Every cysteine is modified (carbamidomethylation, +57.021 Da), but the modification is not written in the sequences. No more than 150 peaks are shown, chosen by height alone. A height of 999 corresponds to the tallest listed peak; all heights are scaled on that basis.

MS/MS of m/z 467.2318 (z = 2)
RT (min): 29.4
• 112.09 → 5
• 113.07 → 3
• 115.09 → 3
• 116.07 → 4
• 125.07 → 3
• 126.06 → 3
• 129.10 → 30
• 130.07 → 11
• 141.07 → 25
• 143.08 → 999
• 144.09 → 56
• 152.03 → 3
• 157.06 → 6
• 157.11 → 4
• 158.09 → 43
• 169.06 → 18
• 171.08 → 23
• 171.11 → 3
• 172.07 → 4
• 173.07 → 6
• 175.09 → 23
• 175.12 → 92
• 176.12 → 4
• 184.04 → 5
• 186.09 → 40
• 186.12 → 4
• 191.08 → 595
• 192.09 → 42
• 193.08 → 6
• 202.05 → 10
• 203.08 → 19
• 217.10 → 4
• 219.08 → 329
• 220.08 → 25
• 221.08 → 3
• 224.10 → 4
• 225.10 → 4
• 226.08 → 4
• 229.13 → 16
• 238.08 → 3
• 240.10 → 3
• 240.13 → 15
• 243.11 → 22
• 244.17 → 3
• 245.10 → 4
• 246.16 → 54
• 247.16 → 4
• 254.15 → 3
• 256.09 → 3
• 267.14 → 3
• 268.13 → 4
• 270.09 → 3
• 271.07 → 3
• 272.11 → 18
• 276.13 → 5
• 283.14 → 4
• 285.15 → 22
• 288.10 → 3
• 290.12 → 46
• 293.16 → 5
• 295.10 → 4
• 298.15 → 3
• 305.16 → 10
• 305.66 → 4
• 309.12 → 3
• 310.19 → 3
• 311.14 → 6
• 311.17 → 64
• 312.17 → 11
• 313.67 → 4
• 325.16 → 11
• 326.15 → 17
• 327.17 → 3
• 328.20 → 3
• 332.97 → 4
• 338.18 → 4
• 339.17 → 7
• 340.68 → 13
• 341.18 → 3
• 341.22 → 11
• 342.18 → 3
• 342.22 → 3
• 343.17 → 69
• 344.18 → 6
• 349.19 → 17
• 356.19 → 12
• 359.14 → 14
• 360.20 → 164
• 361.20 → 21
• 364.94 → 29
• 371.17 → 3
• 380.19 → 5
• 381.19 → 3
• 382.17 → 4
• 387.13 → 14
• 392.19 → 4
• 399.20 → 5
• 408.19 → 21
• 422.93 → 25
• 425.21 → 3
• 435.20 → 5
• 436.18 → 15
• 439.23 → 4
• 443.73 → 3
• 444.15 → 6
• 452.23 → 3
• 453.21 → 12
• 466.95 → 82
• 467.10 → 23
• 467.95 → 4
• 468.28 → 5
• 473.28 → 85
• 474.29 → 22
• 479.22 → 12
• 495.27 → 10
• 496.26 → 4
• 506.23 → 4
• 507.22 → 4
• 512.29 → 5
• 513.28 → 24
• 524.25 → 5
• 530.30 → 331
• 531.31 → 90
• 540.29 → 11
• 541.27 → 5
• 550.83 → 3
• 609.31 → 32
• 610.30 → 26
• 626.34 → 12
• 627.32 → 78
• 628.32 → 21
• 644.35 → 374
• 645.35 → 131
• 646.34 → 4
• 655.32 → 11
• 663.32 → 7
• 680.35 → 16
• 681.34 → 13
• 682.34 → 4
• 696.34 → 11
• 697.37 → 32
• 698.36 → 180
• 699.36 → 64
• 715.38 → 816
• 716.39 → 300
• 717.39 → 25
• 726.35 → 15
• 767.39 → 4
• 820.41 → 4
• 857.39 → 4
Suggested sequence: SMANGLNAR
Conf.: secure, 99%
Could also be: -
Modifications: none; Calculated monoisotopic mass: 932.4498 Da; Error: -0.8 ppm; Share of listed intensity explained: 68%; Bond coverage: 7 of 8; Protein's organism: Homo sapiens; Measured neutral mass: 932.449 Da
Labelled peaks:
112.09: Imm-R-NH3
157.11: y1-H2O+
158.09: y1-NH3+
171.11: int GL
172.07: int NG
175.09: int MA-CO
175.12: y1+
176.12: y1+ M+1
186.09: int AN
191.08: a2+
192.09: a2+ M+1
203.08: int MA
219.08: b2+
220.08: b2+ M+1
229.13: y2-NH3+
243.11: int ANG
246.16: y2+
247.16: y2+ M+1
272.11: b3-H2O+
285.15: int NGL
290.12: b3+
343.17: y3-NH3+
344.18: y3-NH3+ M+1
356.19: int ANGL
360.20: y3+
361.20: y3+ M+1
387.13: b4-NH3+
399.20: int NGLN
444.15: b5-NH3+
473.28: y4+
474.29: y4+ M+1
513.28: y5-NH3+
530.30: y5+
531.31: y5+ M+1
627.32: y6-NH3+
628.32: y6-NH3+ M+1
644.35: y6+
645.35: y6+ M+1
698.36: y7-NH3+
699.36: y7-NH3+ M+1
715.38: y7+
716.39: y7+ M+1
717.39: y7+ M+2

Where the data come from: The sample originates from Homo sapiens. Tandem mass spectra were obtained by HCD.